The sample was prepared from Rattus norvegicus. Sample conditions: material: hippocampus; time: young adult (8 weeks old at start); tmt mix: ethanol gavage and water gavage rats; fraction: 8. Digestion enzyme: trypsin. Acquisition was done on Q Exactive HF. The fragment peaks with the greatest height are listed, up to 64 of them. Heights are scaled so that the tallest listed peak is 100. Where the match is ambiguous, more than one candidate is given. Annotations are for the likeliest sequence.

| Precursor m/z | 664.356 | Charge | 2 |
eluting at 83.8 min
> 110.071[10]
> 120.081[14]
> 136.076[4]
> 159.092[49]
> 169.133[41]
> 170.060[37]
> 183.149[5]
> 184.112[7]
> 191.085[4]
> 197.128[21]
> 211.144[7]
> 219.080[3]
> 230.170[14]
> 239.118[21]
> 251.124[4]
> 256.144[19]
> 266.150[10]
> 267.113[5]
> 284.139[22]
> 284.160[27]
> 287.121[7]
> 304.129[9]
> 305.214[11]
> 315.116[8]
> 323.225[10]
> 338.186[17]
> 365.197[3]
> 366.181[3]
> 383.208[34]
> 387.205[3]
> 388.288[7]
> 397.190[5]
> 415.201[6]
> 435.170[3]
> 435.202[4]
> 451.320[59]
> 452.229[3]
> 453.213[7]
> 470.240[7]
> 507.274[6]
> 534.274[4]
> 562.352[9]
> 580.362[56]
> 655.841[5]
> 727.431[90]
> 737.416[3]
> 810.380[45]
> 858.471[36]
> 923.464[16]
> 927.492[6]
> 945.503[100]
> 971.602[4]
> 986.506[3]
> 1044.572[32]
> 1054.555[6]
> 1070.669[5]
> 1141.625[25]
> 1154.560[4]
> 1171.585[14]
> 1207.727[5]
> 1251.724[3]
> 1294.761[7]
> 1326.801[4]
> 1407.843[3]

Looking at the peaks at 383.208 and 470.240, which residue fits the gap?
The two peaks differ by 87.032; this matches serine (S), residue mass 87.032.

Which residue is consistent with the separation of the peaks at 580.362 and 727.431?
Peak-to-peak difference 147.069; matches phenylalanine (F), residue mass 147.068.

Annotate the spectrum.
y1+ +K[+304.2071] (451.320), y2+ +E (580.362), y3+ +F (727.431), y4+ +M (858.471), y5+ +S (945.503), y6+ +V (1044.572), y7+ +P (1141.625), b2+ +WP (284.139), b3+ +V (383.208), b4+ +S (470.240), y2-H2O+ (562.352), y5-H2O+ (927.492), b3-H2O+ (365.197), b4-H2O+ (452.229), a2+ (256.144), precursor-NH3++ (655.841), internal PV-CO (169.133), internal SM-CO (191.085), internal PV (197.128), internal SM (219.080), internal PVS-H2O (266.150), internal PVS (284.160), internal PVSM (415.201), immonium F (120.081), immonium W (159.092), tag ion (305.214)

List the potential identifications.
WPVSMFEK[+304.2071] [0.99]

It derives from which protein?
Glycogen phosphorylase, brain form (Pygb, P53534), residues 388 to 395.

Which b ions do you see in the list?
b2, b3 and b4.

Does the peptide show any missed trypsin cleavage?
The peptide contains none.

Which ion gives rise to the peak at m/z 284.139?
At m/z 284.139: b2+, corresponding to the first 2 residues (WP), charge 1+.